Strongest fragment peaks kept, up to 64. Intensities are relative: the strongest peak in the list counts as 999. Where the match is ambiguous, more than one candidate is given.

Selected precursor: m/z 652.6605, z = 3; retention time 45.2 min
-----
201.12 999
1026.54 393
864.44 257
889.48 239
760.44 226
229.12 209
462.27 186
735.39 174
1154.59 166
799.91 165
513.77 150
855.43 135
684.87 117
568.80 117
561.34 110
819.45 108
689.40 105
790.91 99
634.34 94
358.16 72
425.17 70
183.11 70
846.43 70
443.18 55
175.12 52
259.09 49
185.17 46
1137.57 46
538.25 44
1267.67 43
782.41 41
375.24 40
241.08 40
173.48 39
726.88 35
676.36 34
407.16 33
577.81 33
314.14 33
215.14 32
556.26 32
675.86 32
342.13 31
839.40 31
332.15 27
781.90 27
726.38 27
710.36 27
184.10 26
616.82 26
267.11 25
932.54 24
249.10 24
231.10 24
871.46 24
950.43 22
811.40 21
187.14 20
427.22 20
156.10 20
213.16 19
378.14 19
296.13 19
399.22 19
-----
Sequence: DLEETTLQHEAQVSSLR - near certain, 99%
PTMs: none
Elemental formula: C81H134N24O32
Mass error: +0.0 ppm
Share of listed intensity explained: 82%
Bonds covered: 14 of 16
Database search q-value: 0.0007
Taxon: Mytilus edulis
Neutral mass: 1954.960 Da
Fragment assignments:
m/z 175.12: y1
m/z 187.14: internal-TL-CO
m/z 201.12: a2
m/z 215.14: internal-TL
m/z 229.12: b2
m/z 231.10: internal-ET
m/z 241.08: internal-EE-H2O
m/z 249.10: internal-HE-H2O
m/z 259.09: internal-EE
m/z 267.11: internal-HE
m/z 314.14: internal-ETT-H2O
m/z 332.15: internal-ETT
m/z 358.16: b3
m/z 375.24: y3
m/z 462.27: y4
m/z 513.77: y9++
m/z 561.34: y5
m/z 568.80: y10-H2O++
m/z 577.81: y10++
m/z 634.34: y11++
m/z 675.86: y12-H2O++
m/z 676.36: y12-H2O++ M+1
m/z 684.87: y12++
m/z 689.40: y6
m/z 726.38: y13-H2O++
m/z 726.88: y13-NH3++
m/z 735.39: y13++
m/z 760.44: y7
m/z 790.91: y14-H2O++
m/z 799.91: y14++
m/z 855.43: y15-H2O++
m/z 864.44: y15++
m/z 889.48: y8
m/z 1026.54: y9
m/z 1137.57: y10-NH3
m/z 1154.59: y10
m/z 1267.67: y11

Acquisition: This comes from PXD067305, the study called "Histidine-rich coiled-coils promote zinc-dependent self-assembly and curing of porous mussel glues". Sample from Mytilus edulis. Proteolysis was carried out with trypsin. The spectra were recorded on Orbitrap Fusion.